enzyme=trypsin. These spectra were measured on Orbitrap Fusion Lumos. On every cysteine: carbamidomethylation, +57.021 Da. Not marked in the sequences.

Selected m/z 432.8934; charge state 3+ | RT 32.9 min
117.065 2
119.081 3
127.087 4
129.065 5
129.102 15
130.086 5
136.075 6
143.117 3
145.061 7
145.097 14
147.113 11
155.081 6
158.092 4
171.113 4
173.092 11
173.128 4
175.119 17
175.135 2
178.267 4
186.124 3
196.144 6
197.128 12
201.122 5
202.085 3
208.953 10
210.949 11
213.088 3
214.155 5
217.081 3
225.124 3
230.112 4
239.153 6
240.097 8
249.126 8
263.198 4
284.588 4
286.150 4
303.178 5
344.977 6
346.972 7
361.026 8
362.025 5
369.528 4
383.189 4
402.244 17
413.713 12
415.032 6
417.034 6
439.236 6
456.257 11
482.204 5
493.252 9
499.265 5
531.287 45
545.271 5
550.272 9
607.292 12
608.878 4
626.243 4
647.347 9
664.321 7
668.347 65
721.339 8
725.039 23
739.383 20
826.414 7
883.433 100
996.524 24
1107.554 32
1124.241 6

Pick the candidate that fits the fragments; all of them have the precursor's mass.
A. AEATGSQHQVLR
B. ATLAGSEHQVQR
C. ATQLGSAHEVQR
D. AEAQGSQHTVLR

C

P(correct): 99%
Annotated peaks: int. GS-CO at 117.065 | int. LG-CO at 143.117 | int. GS at 145.061 | a2 at 145.097 | b2-H2O at 155.081 | y1-NH3 at 158.092 | int. LG at 171.113 | b2 at 173.092 | y1 at 175.119 | int. TQ at 230.112 | y2-NH3 at 286.150 | y2 at 303.178 | y3 at 402.244 | y7++ at 413.713 | y4 at 531.287 | y5 at 668.347 | y6 at 739.383 | y7 at 826.414 | y8 at 883.433 | y9 at 996.524 | y10-NH3 at 1107.554